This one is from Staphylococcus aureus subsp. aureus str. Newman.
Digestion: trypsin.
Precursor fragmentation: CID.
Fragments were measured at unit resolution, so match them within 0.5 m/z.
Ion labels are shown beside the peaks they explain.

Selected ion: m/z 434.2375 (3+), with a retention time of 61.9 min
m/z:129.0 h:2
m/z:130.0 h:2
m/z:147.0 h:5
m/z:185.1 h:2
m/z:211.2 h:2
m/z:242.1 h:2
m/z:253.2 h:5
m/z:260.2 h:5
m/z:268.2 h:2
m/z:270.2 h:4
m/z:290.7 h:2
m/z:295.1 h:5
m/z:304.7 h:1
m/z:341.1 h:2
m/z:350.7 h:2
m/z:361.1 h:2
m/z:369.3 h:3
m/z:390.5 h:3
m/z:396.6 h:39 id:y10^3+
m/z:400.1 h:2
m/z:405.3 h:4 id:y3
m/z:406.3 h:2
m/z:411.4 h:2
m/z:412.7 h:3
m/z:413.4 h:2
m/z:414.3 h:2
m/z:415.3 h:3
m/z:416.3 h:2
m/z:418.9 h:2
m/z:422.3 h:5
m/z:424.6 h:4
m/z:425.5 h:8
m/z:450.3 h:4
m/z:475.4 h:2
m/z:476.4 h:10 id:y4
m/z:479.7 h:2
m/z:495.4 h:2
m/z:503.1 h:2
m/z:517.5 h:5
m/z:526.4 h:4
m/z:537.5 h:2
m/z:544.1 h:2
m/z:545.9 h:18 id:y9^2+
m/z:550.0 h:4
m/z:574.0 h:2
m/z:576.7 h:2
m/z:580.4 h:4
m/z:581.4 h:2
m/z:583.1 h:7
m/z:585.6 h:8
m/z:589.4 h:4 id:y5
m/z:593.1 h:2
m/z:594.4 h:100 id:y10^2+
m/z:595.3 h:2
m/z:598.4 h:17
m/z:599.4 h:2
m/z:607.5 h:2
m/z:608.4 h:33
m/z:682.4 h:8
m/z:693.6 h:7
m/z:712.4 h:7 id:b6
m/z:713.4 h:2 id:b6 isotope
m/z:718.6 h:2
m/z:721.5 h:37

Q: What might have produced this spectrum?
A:
1. LPNEEELAHLK[Label:13C(6)15N(2)] (very high, 99%)